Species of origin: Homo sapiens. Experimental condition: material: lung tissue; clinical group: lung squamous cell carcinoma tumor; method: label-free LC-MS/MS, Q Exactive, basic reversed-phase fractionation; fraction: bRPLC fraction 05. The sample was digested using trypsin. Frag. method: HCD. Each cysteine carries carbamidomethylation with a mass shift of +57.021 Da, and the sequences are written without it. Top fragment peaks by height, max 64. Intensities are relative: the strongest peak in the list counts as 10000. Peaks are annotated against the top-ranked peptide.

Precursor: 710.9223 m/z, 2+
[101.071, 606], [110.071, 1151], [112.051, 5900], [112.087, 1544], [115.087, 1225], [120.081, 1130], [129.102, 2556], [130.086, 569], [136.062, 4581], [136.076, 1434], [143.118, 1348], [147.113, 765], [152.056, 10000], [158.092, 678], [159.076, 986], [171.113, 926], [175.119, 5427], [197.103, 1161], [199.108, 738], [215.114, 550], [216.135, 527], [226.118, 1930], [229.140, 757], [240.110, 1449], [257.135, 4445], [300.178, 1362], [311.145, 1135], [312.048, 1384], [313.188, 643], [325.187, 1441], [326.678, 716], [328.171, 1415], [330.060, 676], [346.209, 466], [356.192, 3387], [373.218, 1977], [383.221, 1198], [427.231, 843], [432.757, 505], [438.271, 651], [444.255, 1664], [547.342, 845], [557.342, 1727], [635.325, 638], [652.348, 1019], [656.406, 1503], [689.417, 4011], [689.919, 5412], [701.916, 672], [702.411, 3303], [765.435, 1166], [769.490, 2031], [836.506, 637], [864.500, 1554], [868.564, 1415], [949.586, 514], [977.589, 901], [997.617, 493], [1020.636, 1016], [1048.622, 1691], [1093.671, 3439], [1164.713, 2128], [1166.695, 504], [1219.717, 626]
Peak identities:
y_1 175.119
b_2 257.135
y_10 1093.671
y_3-NH3 356.192
precursor-NH3²⁺ 702.411
y_11 1164.713
y_7 769.490
y_3 373.218
int. PQ 226.118
y_5 557.342
b_10 1048.622
y_4 444.255
b_8 864.500
immonium R-NH3 112.087
y_6 656.406
b_2-NH3 240.110
int. PQV 325.187
b_3 328.171
y_8 868.564
a_3 300.178
b_7²⁺ 383.221
b_7 765.435
b_3-NH3 311.145
b_6 652.348
a_10 1020.636
int. PT-CO 171.113
b_9 977.589
y_10²⁺ 547.342
y_4-NH3 427.231
a_2 229.140
int. PT 199.108
b_6²⁺ 326.678
y_1-NH3 158.092
precursor-H2O²⁺ 701.916
int. PQVL 438.271
b_6-NH3 635.325
a_8 836.506
immonium Q 101.071
a_9 949.586
b_8²⁺ 432.757
Peptide: (carb)-GRAPQVLVLAPTR [0.99]
Molecular formula: C62H109N21O17; Calculated mass: 1419.8310 Da; Precursor error: -0.7 ppm; Intensity explained: 56%; Backbone bonds with an ion: 9 of 12; From protein: Nucleolar RNA helicase 2 (DDX21, Q9NR30); Protein positions: 258-270; Measured neutral mass: 1419.830 Da; Residues the ladder does not order: G1-R2, P4-Q5, P11-T12